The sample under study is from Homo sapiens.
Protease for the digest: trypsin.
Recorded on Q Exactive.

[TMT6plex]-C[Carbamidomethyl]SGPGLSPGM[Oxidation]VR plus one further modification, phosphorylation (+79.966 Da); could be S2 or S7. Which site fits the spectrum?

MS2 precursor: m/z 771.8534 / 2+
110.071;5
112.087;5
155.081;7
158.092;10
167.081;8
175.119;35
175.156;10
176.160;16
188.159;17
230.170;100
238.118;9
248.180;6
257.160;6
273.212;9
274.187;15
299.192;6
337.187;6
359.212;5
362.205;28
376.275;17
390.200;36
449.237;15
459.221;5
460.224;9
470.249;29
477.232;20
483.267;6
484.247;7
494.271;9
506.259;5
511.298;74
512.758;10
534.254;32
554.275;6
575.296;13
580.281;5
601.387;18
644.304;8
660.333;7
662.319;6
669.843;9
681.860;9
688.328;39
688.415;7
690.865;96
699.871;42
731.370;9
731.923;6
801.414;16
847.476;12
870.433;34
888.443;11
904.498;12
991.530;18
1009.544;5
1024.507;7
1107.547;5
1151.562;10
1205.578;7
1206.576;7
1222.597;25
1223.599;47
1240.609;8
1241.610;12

Modification site S7, peptide [TMT6plex]-C[Carbamidomethyl]SGPGLS[Phospho]PGM[Oxidation]VR. The signal assigned to b(2)+ at 477.232, b(3)+ at 534.254 and b(5)+ at 688.328 is compatible with S7 and not with S2.

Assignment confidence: almost certain, 99%
Identified fragments: 175.119 = y(1)+ | 274.187 = y(2)+ | 575.296 = y(5)+ | 390.200 = b(1)+ | 477.232 = b(2)+ | 534.254 = b(3)+ | 688.328 = b(5)+ | 801.414 = b(6)+ | 158.092 = y(1)-NH3+ | 257.160 = y(2)-NH3+ | 511.298 = y(5)-CH4SO+ | 459.221 = b(2)-H2O+ | 870.433 = b(7)-H3PO4+ | 1024.507 = b(9)-H3PO4+ | 362.205 = a(1)+ | 449.237 = a(2)+ | 506.259 = a(3)+ | 660.333 = a(5)+ | 112.087 = Imm-R-NH3 | 230.170 = tag ion